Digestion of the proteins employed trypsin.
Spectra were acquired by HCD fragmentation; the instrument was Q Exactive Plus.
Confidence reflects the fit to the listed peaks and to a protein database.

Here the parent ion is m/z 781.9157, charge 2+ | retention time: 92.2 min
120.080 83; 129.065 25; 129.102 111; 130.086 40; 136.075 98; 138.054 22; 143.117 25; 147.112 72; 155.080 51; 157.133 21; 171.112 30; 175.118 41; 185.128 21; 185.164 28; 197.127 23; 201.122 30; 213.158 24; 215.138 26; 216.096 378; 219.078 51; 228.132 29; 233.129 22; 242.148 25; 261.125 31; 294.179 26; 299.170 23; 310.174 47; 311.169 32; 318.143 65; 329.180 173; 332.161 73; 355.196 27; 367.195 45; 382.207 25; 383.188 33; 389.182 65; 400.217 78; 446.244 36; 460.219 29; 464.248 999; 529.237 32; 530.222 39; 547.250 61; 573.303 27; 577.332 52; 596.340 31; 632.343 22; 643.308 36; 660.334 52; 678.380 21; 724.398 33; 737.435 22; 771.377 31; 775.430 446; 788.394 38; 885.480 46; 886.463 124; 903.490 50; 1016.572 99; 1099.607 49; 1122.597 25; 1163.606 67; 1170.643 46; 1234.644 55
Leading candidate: TNLAM(ox)LQPTIPGYK 99%
Modifications: oxidation on M5
Formula: C70H115N17O21S
Theoretical neutral mass: 1561.8174 Da
Share of listed intensity explained: 90%
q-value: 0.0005
Measured neutral mass: 1561.817 Da
Order taken from the database: T1-N2
Explained peaks:
120.080 83 = unassigned; 129.065 25 = unassigned; 129.102 111 = y1-18; 130.086 40 = y1-17; 136.075 98 = Imm-Y; 138.054 22 = unassigned; 143.117 25 = unassigned; 147.112 72 = y1; 155.080 51 = internal PG; 157.133 21 = internal LA-28; 171.112 30 = unassigned; 175.118 41 = unassigned; 185.128 21 = internal LA; 185.164 28 = unassigned; 197.127 23 = internal TI-18; 201.122 30 = unassigned; 213.158 24 = unassigned; 215.138 26 = internal TI; 216.096 378 = b2; 219.078 51 = internal AM(ox); 228.132 29 = internal NL; 233.129 22 = internal M(ox)L-28; 242.148 25 = internal LQ; 261.125 31 = internal M(ox)L; 294.179 26 = unassigned; 299.170 23 = internal NLA; 310.174 47 = y2; 311.169 32 = b3-18; 318.143 65 = internal PGY; 329.180 173 = b3; 332.161 73 = internal LAM(ox); 355.196 27 = unassigned; 367.195 45 = y3; 382.207 25 = b4-18; 383.188 33 = b4-17; 389.182 65 = internal M(ox)LQ; 400.217 78 = b4; 446.244 36 = unassigned; 460.219 29 = internal AM(ox)LQ; 464.248 999 = y4; 529.237 32 = b5-18; 530.222 39 = b5-17; 547.250 61 = b5; 573.303 27 = y10-18(2+); 577.332 52 = y5; 596.340 31 = b6-64; 632.343 22 = a6; 643.308 36 = b6-17; 660.334 52 = b6; 678.380 21 = y6; 724.398 33 = b7-64; 737.435 22 = unassigned; 771.377 31 = unassigned; 775.430 446 = y7; 788.394 38 = b7; 885.480 46 = y8-18; 886.463 124 = y8-17; 903.490 50 = y8; 1016.572 99 = y9; 1099.607 49 = y10-64; 1122.597 25 = unassigned; 1163.606 67 = y10; 1170.643 46 = y11-64; 1234.644 55 = y11